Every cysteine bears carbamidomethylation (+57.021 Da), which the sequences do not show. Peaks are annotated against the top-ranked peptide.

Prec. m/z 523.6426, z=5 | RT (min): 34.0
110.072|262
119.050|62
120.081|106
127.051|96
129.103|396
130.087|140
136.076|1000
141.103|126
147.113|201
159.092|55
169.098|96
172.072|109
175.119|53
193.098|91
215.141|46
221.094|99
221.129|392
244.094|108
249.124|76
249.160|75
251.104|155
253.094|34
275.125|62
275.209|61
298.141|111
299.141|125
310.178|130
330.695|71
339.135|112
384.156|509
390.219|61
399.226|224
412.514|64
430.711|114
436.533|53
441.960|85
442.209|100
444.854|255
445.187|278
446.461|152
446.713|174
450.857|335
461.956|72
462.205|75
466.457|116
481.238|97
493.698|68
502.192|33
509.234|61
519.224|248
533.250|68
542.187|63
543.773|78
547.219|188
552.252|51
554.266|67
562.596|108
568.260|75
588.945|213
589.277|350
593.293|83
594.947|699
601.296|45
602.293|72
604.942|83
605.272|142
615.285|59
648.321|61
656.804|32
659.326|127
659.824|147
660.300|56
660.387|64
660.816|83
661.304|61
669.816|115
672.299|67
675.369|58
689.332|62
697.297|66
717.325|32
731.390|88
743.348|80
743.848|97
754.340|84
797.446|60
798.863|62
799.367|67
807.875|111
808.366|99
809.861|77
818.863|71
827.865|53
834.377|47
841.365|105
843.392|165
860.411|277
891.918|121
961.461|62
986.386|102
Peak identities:
- H immonium, 110.072
- F immonium, 120.081
- y1-H2O, 129.103
- y1-NH3, 130.087
- Y immonium, 136.076
- y1, 147.113
- a2, 193.098
- b2, 221.094
- y2, 275.209
- int. PAE, 298.141
- y5^2, 330.695
- b3, 384.156
- y6-H2O^2, 390.219
- y6^2, 399.226
- a4, 519.224
- y9^2, 543.773
- b4, 547.219
- y14^3, 562.596
- y15^3, 594.947
- b5, 660.300
- y5, 660.387
- y11-H2O^2, 660.816
- y11-NH3^2, 661.304
- y11^2, 669.816
- a6, 689.332
- int. PAEFHD, 697.297
- b6, 717.325
- y12^2, 743.348
- y12^2 isotope, 743.848
- y6, 797.446
- y13-H2O^2, 798.863
- y13-NH3^2, 799.367
- y13^2, 807.875
- y14-H2O^2, 834.377
- y14^2, 843.392
- y15^2, 891.918
Shortlist:
- YGYYLGNPAEFHDSSDHHTFKK via the M+1 peak 90%
Mods: none
Molecular formula: C120H161N31O36
Explained intensity: 46%
Backbone bonds with an ion: 15 of 21
Taxon: Homo sapiens
Order not fixed by the main ion series: Y1-G2, H12-D13, S14-D16, H18-F20

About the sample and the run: The analysed material came from Homo sapiens. Frag. method: HCD.